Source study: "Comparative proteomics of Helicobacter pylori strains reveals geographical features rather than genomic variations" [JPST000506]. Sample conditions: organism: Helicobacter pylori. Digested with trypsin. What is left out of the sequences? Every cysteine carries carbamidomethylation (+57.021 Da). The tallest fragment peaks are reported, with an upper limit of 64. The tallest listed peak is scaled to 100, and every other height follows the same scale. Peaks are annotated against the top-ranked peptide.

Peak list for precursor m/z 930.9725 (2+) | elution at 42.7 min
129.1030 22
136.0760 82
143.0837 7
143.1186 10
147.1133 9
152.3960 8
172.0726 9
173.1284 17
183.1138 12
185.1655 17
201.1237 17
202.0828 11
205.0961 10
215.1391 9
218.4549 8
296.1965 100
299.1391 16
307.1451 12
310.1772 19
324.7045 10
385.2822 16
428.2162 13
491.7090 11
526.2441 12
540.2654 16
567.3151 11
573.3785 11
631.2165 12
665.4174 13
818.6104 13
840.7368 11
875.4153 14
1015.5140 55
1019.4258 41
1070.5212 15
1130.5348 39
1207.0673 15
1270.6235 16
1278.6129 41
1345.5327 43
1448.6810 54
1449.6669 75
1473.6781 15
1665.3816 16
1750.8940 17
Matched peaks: 129.10 y1-H2O, 136.08 imm(Y), 147.11 y1, 172.07 internal-GN, 173.13 a2, 183.11 b2-H2O, 201.12 b2, 205.10 internal-GF, 215.14 internal-LT, 296.20 b3-H2O, 310.18 y2, 540.27 y4, 567.32 b6-NH3, 1015.51 y9, 1130.53 y10, 1448.68 y13
Assignment: ISLVGNFDGTGFLTEYK
Confidence: high, 90%
Modified residues: none
Elemental formula: C86H129N19O27
Calculated mass: 1859.9305 Da
Mass error: -0.0 ppm
Share of listed intensity explained: 48%
Bonds covered: 7 of 16
Residues whose order the peaks leave open: I1-S2, L3-V4, G5-F7, G9-L13, T14-E15